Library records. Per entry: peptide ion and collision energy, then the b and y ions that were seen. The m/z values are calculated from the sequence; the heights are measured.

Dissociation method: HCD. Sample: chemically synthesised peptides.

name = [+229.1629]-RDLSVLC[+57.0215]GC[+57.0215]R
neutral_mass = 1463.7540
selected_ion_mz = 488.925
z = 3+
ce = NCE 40
m/z            Intensity (%)  ion
============================================
175.12         100            y(1)
193.64         15             b(1) 2+
251.15         44             b(2) 2+
307.69         5              b(3) 2+
335.15         5              y(2)
351.21         24             b(4) 2+
392.17         18             y(3)
400.75         15             b(5) 2+
457.29         13             b(6) 2+
501.30         4              b(2)
537.30         6              b(7) 2+
552.20         49             y(4)
565.81         4              b(8) 2+
665.29         39             y(5)
701.41         14             b(4)
764.35         7              y(6)
800.48         9              b(5)
851.39         10             y(7)
964.47         9              y(8)
1079.50        3              y(9)

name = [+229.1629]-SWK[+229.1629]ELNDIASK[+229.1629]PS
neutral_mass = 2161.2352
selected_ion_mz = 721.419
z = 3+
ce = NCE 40
m/z            Intensity (%)  ion
============================================
203.10         20             y(2)
317.20         15             b(1)
430.77         5              b(3) 2+
495.29         27             b(4) 2+
503.28         5              b(2)
551.84         10             b(5) 2+
560.36         8              y(3)
608.86         11             b(6) 2+
647.39         14             y(4)
666.37         100            b(7) 2+
718.43         19             y(5)
722.91         11             b(8) 2+
758.43         12             b(9) 2+
801.95         6              b(10) 2+
830.49         5              y(11) 2+
831.51         14             y(6)
860.54         2              b(3)
946.54         6              y(7)
989.58         3              b(4)
1060.58        4              y(8)
1216.71        2              b(6)
1302.71        2              y(10)
1331.74        5              b(7)
1444.82        1              b(8)

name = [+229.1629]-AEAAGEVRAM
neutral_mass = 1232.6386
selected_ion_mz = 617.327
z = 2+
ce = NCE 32
m/z            Intensity (%)  ion
============================================
150.06         5              y(1)
221.10         7              y(2)
301.21         14             b(1)
377.20         2              y(3)
430.25         17             b(2)
476.26         72             y(4)
501.29         14             b(3)
507.28         45             b(8) 2+
542.80         10             b(9) 2+
572.32         20             b(4)
629.35         20             b(5)
662.33         7              y(6)
733.37         9              y(7)
758.39         100            b(6)
804.40         26             y(8)
857.46         17             b(7)
933.45         21             y(9)

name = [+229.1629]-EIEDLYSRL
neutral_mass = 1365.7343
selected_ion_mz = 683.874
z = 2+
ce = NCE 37
m/z            Intensity (%)  ion
============================================
132.10         5              y(1)
288.20         4              y(2)
359.21         42             b(1)
375.24         6              y(3)
472.30         12             b(2)
538.30         29             y(4)
601.34         13             b(3)
618.33         22             b(8) 2+
651.38         60             y(5)
716.37         100            b(4)
766.41         10             y(6)
829.45         43             b(5)
895.45         15             y(7)
992.51         15             b(6)
1008.54        17             y(8)
1079.55        6              b(7)

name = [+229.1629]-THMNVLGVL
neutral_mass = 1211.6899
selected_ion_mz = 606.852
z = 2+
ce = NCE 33
m/z            Intensity (%)  ion
============================================
132.10         2              y(1)
231.17         4              y(2)
357.18         100            b(4) 2+
401.28         1              y(4)
406.72         83             b(5) 2+
463.26         15             b(6) 2+
468.28         6              b(2)
491.77         70             b(7) 2+
541.30         3              b(8) 2+
599.32         5              b(3)
713.36         9              b(4)
812.43         11             b(5)
925.51         5              b(6)
982.53         10             b(7)

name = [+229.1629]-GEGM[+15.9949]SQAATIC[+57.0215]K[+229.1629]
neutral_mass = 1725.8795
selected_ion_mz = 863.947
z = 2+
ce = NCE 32
m/z            Intensity (%)  ion
============================================
287.19         16             b(1)
376.28         55             y(1)
416.23         55             b(2)
473.26         18             b(3)
536.31         100            y(2)
620.29         15             b(4)
649.39         44             y(3)
707.32         9              b(5)
750.44         59             y(4)
821.48         55             y(5)
835.38         21             b(6)
892.51         48             y(6)
906.42         18             b(7)
977.46         20             b(8)
1020.57        34             y(7)
1078.50        17             b(9)
1107.60        32             y(8)
1191.59        15             b(10)
1254.64        2              y(9)
1311.66        10             y(10)
1351.62        7              b(11)
1440.70        3              y(11)

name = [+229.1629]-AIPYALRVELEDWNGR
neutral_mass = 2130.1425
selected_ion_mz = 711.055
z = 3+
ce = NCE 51
m/z            Intensity (%)  ion
============================================
175.12         28             y(1)
232.14         12             y(2)
301.21         100            b(1)
346.18         7              y(3)
414.29         90             b(2)
507.82         2              b(7) 2+
511.34         4              b(3)
532.26         40             y(4)
557.35         1              b(8) 2+
621.87         4              b(9) 2+
647.29         6              y(5)
674.41         19             b(4)
745.44         11             b(5)
776.33         3              y(6)
858.53         2              b(6)
889.42         4              y(7)
1018.46        2              y(8)
1117.53        2              y(9)

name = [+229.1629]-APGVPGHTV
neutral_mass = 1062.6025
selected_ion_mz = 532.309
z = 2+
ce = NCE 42
m/z            Intensity (%)  ion
============================================
110.07         100            immonium H
118.09         1              y(1)
219.13         6              y(2)
301.21         47             b(1)
356.19         6              y(3)
398.26         2              b(2)
413.21         1              y(4)
423.25         3              b(7) 2+
455.28         36             b(3)
473.77         4              b(8) 2+
510.27         8              y(5)
554.35         70             b(4)
651.40         2              b(5)
708.42         38             b(6)

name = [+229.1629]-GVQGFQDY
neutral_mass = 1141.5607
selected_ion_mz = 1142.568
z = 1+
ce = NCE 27
m/z            Intensity (%)  ion
============================================
287.19         6              b(1)
386.26         24             b(2)
425.17         2              y(3)
514.32         40             b(3)
571.34         21             b(4)
718.41         38             b(5)
757.32         5              y(6)
846.47         35             b(6)
856.38         1              y(7)
961.49         100            b(7)

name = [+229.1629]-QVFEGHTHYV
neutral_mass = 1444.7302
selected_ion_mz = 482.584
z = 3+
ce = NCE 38
m/z            Intensity (%)  ion
============================================
118.09         5              y(1)
120.08         84             immonium F
281.15         15             y(2)
328.66         3              y(5) 2+
357.17         3              y(6) 2+
358.23         98             b(1)
418.21         15             y(3)
457.30         100            b(2)
464.25         15             b(6) 2+
514.77         16             b(7) 2+
519.26         6              y(4)
583.30         7              b(8) 2+
604.37         27             b(3)
656.32         2              y(5)
664.83         1              b(9) 2+
713.34         4              y(6)
733.41         14             b(4)
790.43         21             b(5)
842.38         3              y(7)
927.49         8              b(6)
1028.54        6              b(7)

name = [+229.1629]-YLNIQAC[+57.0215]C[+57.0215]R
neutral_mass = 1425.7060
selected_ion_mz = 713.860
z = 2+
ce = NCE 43
m/z            Intensity (%)  ion
============================================
175.12         44             y(1)
335.15         13             y(2)
393.23         69             b(1)
495.18         9              y(3)
506.32         41             b(2)
566.22         18             y(4)
620.36         100            b(3)
694.28         11             y(5)
733.44         36             b(4)
807.36         12             y(6)
861.50         22             b(5)
921.40         16             y(7)
932.54         7              b(6)
1034.49        17             y(8)

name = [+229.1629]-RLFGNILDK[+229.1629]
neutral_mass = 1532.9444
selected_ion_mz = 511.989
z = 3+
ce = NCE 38
m/z            Intensity (%)  ion
============================================
193.64         9              b(1) 2+
250.18         2              b(2) 2+
302.70         1              y(3) 2+
323.72         4              b(3) 2+
352.23         5              b(4) 2+
376.28         69             y(1)
386.27         5              b(1)
409.25         55             b(5) 2+
465.79         28             b(6) 2+
491.30         100            y(2)
522.33         18             b(7) 2+
579.85         45             b(8) 2+
604.39         76             y(3)
646.42         2              b(3)
703.45         5              b(4)
717.47         8              y(4)
817.49         29             b(5)
831.51         2              y(5)
888.54         3              y(6)
930.57         9              b(6)
1035.60        2              y(7)
1043.66        2              b(7)
1158.68        5              b(8)